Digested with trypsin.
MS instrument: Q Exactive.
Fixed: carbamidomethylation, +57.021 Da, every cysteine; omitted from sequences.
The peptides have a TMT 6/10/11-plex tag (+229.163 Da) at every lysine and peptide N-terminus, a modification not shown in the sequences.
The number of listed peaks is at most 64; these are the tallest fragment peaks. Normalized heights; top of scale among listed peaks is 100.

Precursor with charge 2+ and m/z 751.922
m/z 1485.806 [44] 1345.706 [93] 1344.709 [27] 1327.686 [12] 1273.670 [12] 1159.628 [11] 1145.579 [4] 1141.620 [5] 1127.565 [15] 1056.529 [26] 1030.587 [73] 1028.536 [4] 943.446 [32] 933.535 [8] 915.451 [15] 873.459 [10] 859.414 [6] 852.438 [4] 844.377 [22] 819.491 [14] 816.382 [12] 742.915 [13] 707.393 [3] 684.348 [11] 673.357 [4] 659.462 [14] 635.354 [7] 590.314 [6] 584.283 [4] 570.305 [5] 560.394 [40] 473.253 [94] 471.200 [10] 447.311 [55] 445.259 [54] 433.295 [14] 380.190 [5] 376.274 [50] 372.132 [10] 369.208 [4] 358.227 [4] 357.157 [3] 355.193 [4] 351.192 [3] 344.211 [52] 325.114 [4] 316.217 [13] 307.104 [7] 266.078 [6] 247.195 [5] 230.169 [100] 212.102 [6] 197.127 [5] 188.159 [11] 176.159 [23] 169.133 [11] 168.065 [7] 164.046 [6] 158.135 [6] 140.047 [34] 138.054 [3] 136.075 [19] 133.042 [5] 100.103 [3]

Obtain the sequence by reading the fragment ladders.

The precursor sits at m/z 751.922 with charge 2+, so the neutral mass is 1501.829 Da.

The y ions, taken from the C-terminus, build up from water plus a proton (19.018):
y1 376.274: +357.256 = K(+229.16)
y2 447.311: +71.037 = A
y3 560.394: +113.083 = L/I
y4 659.462: +99.068 = V
y5 819.491: +160.029 = C(+57.02)
y6 933.535: +114.044 = N
y7 1030.587: +97.052 = P
y8 1159.628: +129.041 = E
Delta mass, final y ion to intact peptide (MH+): 343.21 = N with the terminal +229.16

Reading the b ions from the N-terminus, with a proton (1.007) as the start:
b1 344.211: +343.204 = N with the terminal +229.16
b2 473.253: +129.042 = E
b3 570.305: +97.052 = P
b4 684.348: +114.043 = N
b5 844.377: +160.029 = C(+57.02)
b6 943.446: +99.069 = V
b7 1056.529: +113.083 = L/I
b8 1127.565: +71.036 = A
Last b -> MH+ - H2O (whole peptide): 357.26 = K(+229.16)

So the match is NEPNCVIAK, and its mass works out to 1501.833 Da. The masses do not tell L from I, so that choice is not read from the ladders.

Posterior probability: 99%
Marked peaks:
230.169 whole tag
473.253 b2
1030.587 y7
447.311 y2
445.259 a2
344.211 b1
376.274 y1
560.394 y3
943.446 b6
1056.529 b7
844.377 b5
1127.565 b8
915.451 a6
659.462 y4
819.491 y5
742.915 p-H2O²⁺
316.217 a1
816.382 a5
684.348 b4
1159.628 y8
372.132 internal PNC
471.200 internal PNCV
933.535 y6
212.102 internal PN
1141.620 y8-H2O
133.042 immonium C(cam)
570.305 b3
584.283 internal PNCVI
1028.536 a7